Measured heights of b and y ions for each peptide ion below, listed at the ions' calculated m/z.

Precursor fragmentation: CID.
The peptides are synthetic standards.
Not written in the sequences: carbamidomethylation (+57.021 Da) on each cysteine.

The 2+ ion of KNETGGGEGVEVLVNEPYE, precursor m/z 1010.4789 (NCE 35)
(311.12, 8) [y2]
(372.19, 1) [b3]
(408.18, 87) [y3]
(473.24, 2) [b4]
(530.26, 2) [b5]
(537.22, 11) [y4]
(587.28, 2) [b6]
(635.82, 2) [b13(2+)]
(644.30, 2) [b7]
(651.26, 25) [y5]
(685.35, 2) [b14(2+)]
(742.37, 1) [b15(2+)]
(750.33, 27) [y6]
(773.34, 13) [b8]
(806.89, 5) [b16(2+)]
(830.36, 5) [b9]
(855.42, 4) [b17(2+)]
(863.41, 46) [y7]
(929.43, 35) [b10]
(936.95, 32) [b18(2+)]
(962.48, 13) [y8]
(1058.47, 20) [b11]
(1091.53, 16) [y9]
(1157.54, 63) [b12]
(1190.59, 2) [y10]
(1247.62, 7) [y11]
(1270.63, 62) [b13]
(1369.70, 100) [b14]
(1376.66, 2) [y12]
(1433.68, 2) [y13]
(1483.74, 26) [b15]
(1490.70, 2) [y14]
(1547.72, 5) [y15]
(1612.78, 95) [b16]
(1648.77, 2) [y16]

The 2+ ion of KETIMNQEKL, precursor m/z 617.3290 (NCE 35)
(258.14, 40) [b2]
(260.20, 28) [y2]
(359.19, 12) [b3]
(389.24, 24) [y3]
(423.21, 4) [b7(2+)]
(472.28, 28) [b4]
(487.73, 8) [b8(2+)]
(488.76, 16) [y8(2+)]
(517.30, 12) [y4]
(551.78, 36) [b9(2+)]
(553.28, 40) [y9(2+)]
(603.32, 32) [b5]
(631.34, 32) [y5]
(717.36, 8) [b6]
(762.38, 60) [y6]
(845.42, 16) [b7]
(875.47, 20) [y7]
(974.46, 100) [b8]
(976.51, 76) [y8]
(1102.56, 8) [b9]
(1105.56, 72) [y9]